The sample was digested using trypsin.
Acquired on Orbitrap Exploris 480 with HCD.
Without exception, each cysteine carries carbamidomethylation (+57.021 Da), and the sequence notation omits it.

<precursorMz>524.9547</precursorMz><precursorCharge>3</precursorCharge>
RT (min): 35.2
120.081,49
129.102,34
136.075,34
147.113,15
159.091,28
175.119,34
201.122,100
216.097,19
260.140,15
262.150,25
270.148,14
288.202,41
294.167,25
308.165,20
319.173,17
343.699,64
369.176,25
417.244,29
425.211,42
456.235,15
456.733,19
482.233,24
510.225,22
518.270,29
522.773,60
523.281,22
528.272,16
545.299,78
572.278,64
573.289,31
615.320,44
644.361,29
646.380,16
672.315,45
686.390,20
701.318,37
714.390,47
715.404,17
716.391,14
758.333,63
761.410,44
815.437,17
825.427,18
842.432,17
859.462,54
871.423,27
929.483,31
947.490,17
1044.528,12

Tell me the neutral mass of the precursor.
A neutral mass of 1571.842 Da follows from (m/z − 1.00728) × 3.

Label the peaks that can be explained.
mz,ion
175.119,y1 +R
288.202,y2 +L
417.244,y3 +E
545.299,y4 +Q
644.361,y5 +V
859.462,y7 +TN
518.270,b4
615.320,b5 +P
308.165,b5²⁺
714.390,b6 +V
815.437,b7 +T
929.483,b8 +N
528.272,y4-NH3
842.432,y7-NH3
456.235,b8-H2O²⁺
456.733,b8-NH3²⁺
120.081,F immonium

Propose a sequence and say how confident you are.
- VFRDPVTNVQELR, 0.99

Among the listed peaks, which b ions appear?
b4, b5, b6, b7 and b8.

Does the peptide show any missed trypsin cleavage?
Total missed: 1 (after R3).